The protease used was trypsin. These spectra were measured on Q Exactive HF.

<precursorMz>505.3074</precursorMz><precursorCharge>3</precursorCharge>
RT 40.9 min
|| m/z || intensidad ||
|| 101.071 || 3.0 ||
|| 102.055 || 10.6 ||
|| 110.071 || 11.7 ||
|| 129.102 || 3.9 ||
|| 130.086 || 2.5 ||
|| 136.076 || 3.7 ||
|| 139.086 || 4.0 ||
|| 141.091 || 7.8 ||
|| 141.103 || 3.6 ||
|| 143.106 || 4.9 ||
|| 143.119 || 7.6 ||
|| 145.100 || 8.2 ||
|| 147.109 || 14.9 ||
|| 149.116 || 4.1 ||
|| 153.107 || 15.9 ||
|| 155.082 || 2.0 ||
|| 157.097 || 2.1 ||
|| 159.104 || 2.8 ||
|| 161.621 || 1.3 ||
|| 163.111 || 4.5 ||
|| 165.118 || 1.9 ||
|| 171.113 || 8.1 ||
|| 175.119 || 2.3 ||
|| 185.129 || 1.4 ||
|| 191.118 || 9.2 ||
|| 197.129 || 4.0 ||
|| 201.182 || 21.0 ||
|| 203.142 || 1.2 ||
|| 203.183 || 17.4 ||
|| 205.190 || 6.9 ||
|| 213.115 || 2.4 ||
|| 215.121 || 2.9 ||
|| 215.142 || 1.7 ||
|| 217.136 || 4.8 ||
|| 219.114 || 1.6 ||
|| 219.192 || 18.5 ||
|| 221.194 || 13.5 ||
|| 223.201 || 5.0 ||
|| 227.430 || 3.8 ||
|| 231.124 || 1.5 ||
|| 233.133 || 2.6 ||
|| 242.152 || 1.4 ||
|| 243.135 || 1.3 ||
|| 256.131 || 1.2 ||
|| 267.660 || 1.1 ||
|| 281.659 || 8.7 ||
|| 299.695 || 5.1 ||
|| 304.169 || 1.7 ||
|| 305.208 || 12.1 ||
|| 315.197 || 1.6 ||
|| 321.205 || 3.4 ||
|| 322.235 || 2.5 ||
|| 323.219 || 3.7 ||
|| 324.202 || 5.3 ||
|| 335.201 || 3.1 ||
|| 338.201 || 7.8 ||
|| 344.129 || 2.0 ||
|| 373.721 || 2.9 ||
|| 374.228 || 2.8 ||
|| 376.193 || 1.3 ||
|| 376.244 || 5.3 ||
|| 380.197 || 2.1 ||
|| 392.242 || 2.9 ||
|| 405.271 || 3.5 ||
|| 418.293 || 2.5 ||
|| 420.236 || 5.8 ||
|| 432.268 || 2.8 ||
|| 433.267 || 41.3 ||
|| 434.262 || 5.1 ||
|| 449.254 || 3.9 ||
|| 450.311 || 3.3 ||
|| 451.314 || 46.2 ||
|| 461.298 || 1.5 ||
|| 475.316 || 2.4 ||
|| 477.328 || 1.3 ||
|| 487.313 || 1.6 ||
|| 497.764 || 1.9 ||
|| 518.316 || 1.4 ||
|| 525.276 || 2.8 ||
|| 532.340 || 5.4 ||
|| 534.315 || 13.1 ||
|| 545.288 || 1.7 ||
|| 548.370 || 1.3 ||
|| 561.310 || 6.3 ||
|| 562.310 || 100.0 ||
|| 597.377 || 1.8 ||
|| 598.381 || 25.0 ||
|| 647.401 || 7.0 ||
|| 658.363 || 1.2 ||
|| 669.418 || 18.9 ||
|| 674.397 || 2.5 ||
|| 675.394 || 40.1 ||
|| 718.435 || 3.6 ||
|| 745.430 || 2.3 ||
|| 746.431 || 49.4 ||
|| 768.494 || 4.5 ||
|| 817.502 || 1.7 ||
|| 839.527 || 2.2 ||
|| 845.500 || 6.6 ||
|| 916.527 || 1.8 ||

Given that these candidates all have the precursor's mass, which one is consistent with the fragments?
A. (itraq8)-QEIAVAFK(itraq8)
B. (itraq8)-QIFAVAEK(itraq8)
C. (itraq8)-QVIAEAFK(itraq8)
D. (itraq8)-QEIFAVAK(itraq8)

A
Series b and y, matched ions: 12 for A, 2 for B, 8 for C and 5 for D.

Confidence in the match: firm
Peak assignments: 451.31 y1; 598.38 y2; 299.70 y2++; 669.42 y3; 768.49 y4; 839.53 y5; 433.27 b1; 562.31 b2; 675.39 b3; 746.43 b4; 845.50 b5; 916.53 b6; 545.29 b2-NH3; 658.36 b3-NH3; 405.27 a1; 534.32 a2; 647.40 a3; 718.44 a4; 817.50 a5; 171.11 internal AV; 185.13 internal IA; 243.14 internal EI; 101.07 imm(Q); 102.06 imm(E); 305.21 intact tag